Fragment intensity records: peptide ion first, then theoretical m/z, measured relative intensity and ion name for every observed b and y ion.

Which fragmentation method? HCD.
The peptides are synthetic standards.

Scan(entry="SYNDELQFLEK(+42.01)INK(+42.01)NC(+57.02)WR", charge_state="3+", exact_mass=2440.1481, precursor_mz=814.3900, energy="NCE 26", x=[175.119, 251.103, 361.198, 480.173, 516.756, 521.229, 601.809, 609.215, 635.272, 722.299, 722.872, 796.406, 805.377, 850.358, 919.420, 997.426, 1032.504, 1202.610, 1239.553, 1331.652], relInt=[14, 15, 6, 4, 4, 20, 11, 6, 40, 7, 7, 14, 29, 11, 100, 16, 39, 15, 7, 13], assignment=["y1", "b2", "y2", "b4", "y7^2+", "y3", "y8^2+", "b5", "y4", "b6", "y10^2+", "y11^2+", "y5", "b7", "y6", "b8", "y7", "y8", "b10", "y9"])

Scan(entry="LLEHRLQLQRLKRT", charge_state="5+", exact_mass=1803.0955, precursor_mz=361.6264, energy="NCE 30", x=[120.066, 337.227, 401.256, 404.262, 437.949, 457.798, 483.636, 517.346, 521.828, 526.650, 578.370, 656.420], relInt=[1, 2, 6, 7, 13, 9, 100, 4, 5, 80, 7, 1], assignment=["y1", "y5^2+", "y6^2+", "y3", "y10^3+", "y7^2+", "y11^3+", "y4", "y8^2+", "y12^3+", "y9^2+", "y10^2+"])

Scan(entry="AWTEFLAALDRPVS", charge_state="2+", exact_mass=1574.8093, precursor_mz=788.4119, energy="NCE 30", x=[258.124, 302.171, 359.171, 458.272, 488.214, 573.299, 635.282, 686.383, 748.366, 757.420, 819.404, 828.457, 890.441, 941.541, 1088.610, 1217.652, 1274.653, 1318.700], relInt=[49, 14, 14, 25, 10, 35, 8, 43, 7, 71, 5, 100, 3, 51, 36, 19, 11, 33], assignment=["b2", "y3", "b3", "y4", "b4", "y5", "b5", "y6", "b6", "y7", "b7", "y8", "b8", "y9", "y10", "y11", "b11", "y12"])

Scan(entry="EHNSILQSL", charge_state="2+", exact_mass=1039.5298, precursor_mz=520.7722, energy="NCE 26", x=[110.071, 132.102, 219.134, 267.109, 291.138, 347.193, 347.680, 411.709, 455.225, 460.277, 468.184, 581.268, 694.352, 822.410, 909.442], relInt=[2, 31, 100, 6, 2, 13, 9, 12, 11, 4, 9, 42, 71, 67, 15], assignment=["imm(H)", "y1", "y2", "b2", "b5^2+", "y3", "b6^2+", "b7^2+", "b8^2+", "y4", "b4", "b5", "b6", "b7", "b8"])

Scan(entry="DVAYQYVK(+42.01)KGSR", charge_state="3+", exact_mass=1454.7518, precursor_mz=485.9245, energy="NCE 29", x=[175.119, 215.103, 286.140, 309.190, 319.172, 358.724, 440.256, 447.267, 504.285, 585.817, 617.373, 621.336, 716.441, 879.505, 1007.563], relInt=[2, 26, 5, 2, 8, 2, 10, 8, 17, 36, 14, 100, 13, 26, 9], assignment=["y1", "b2", "b3", "y5^2+", "y3", "y6^2+", "y7^2+", "y4", "y8^2+", "y9^2+", "y5", "y10^2+", "y6", "y7", "y8"])

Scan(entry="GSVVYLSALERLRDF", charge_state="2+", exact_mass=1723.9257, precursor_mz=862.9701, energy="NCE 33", x=[145.061, 244.129, 343.198, 437.214, 506.261, 550.298, 553.801, 610.343, 619.345, 691.875, 706.399, 722.917, 741.409, 780.431, 790.943, 1019.563, 1106.595, 1175.642, 1219.679, 1288.726, 1382.743], relInt=[1, 19, 20, 4, 9, 6, 3, 6, 3, 9, 12, 17, 7, 100, 3, 3, 6, 4, 6, 2, 5], assignment=["b2", "b3", "b4", "y3", "b5", "y4", "y9^2+", "y10^2+", "b6", "y11^2+", "y5", "b13^2+", "y12^2+", "b14^2+", "y13^2+", "y8", "y9", "b11", "y10", "b12", "y11"])

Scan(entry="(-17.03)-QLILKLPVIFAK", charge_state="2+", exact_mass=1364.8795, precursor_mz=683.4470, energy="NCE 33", x=[147.113, 218.150, 225.123, 337.715, 338.207, 365.218, 395.265, 444.799, 451.292, 458.305, 478.302, 501.342, 514.847, 571.389, 574.876, 577.371, 579.386, 674.424, 692.471, 787.508, 789.523, 888.592, 915.603, 1001.676, 1028.687, 1148.744, 1219.781], relInt=[27, 36, 2, 1, 47, 42, 3, 2, 16, 12, 18, 2, 11, 5, 1, 2, 8, 100, 47, 66, 3, 25, 45, 24, 15, 4, 3], assignment=["y1", "y2", "b2", "y6^2+", "b3", "y3", "b7^2+", "b8^2+", "b4", "y8^2+", "y4", "b9^2+", "y9^2+", "y10^2+", "b10^2+", "y5", "b5", "y6", "b6", "y7", "b7", "b8", "y8", "b9", "y9", "b10", "b11"])

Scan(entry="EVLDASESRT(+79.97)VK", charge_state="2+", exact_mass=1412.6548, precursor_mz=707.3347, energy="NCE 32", x=[147.113, 229.118, 246.181, 342.202, 457.229, 479.224, 528.266, 536.737, 593.279, 642.813, 670.328, 799.371, 886.403, 957.440, 987.474, 1072.467, 1168.488, 1185.551], relInt=[27, 100, 18, 5, 14, 13, 4, 6, 37, 5, 11, 9, 27, 34, 7, 32, 4, 23], assignment=["y1", "b2", "y2", "b3", "b4", "y8^2+", "b5", "y9^2+", "y10^2+", "y11^2+", "y5", "y6", "y7", "y8", "b9", "y9", "b10", "y10"])

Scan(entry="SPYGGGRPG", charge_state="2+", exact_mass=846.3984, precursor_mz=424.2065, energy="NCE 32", x=[173.092, 185.092, 332.164, 348.155, 380.690, 386.215, 443.236, 500.258, 663.321, 760.374], relInt=[12, 19, 2, 2, 16, 3, 14, 100, 86, 2], assignment=["y2", "b2", "y7^2+", "b3", "y8^2+", "y4", "y5", "y6", "y7", "y8"])

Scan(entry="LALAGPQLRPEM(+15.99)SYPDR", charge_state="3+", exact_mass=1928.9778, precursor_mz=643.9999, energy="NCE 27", x=[175.119, 185.128, 298.213, 369.250, 387.199, 426.271, 505.716, 583.767, 640.309, 704.338, 752.864, 781.375, 816.894, 873.436, 908.954, 1010.425], relInt=[4, 29, 19, 4, 1, 2, 1, 4, 5, 4, 42, 100, 82, 48, 21, 2], assignment=["y1", "b2", "b3", "b4", "y3", "b5", "y8^2+", "y9^2+", "y10^2+", "y11^2+", "y12^2+", "y13^2+", "y14^2+", "y15^2+", "y16^2+", "y8"])

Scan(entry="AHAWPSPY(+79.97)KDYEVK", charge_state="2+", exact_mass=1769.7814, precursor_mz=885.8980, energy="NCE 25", x=[147.113, 209.103, 246.181, 280.140, 375.224, 466.220, 538.287, 563.273, 650.305, 653.292, 746.331, 763.311, 781.850, 812.845, 850.379, 1121.491, 1208.523, 1233.509, 1305.576, 1396.572, 1491.656, 1525.615, 1562.693], relInt=[7, 32, 23, 67, 5, 75, 22, 3, 9, 12, 16, 26, 41, 29, 9, 13, 10, 15, 100, 4, 13, 13, 9], assignment=["y1", "b2", "y2", "b3", "y3", "b4", "y4", "b5", "b6", "y10^2+", "y11^2+", "b12^2+", "y12^2+", "b13^2+", "y13^2+", "y8", "y9", "b10", "y10", "b11", "y11", "b12", "y12"])